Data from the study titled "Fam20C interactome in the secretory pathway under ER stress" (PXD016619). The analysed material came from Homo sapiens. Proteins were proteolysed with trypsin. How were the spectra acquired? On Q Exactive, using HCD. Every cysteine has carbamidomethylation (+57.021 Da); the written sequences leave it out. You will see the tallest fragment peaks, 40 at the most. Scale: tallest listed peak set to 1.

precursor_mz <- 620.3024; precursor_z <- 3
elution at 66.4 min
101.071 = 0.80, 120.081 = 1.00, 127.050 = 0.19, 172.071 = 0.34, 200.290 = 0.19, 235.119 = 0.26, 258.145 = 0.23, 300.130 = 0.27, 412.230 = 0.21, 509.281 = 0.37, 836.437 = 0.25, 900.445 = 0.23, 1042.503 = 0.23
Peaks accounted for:
- imm. Q, 101.071
- imm. F, 120.081
- b2, 172.071
- int(PH), 235.119
- y2-NH3, 258.145
- b3, 300.130
- y3, 412.230
- y4, 509.281
- y7-CH4SO, 836.437
- y7, 900.445
- y9, 1042.503
Peptide: GNQLQEFAAMLM[+15.9949]PHQK (uncertain) / GNQLQEFAAM[+15.9949]LMPHQK (uncertain)
Source protein: COP9 signalosome complex subunit 4 (COPS4, Q9BT78) | Residues: 275-290 | Species: Homo sapiens | Measured neutral mass: 1857.885 Da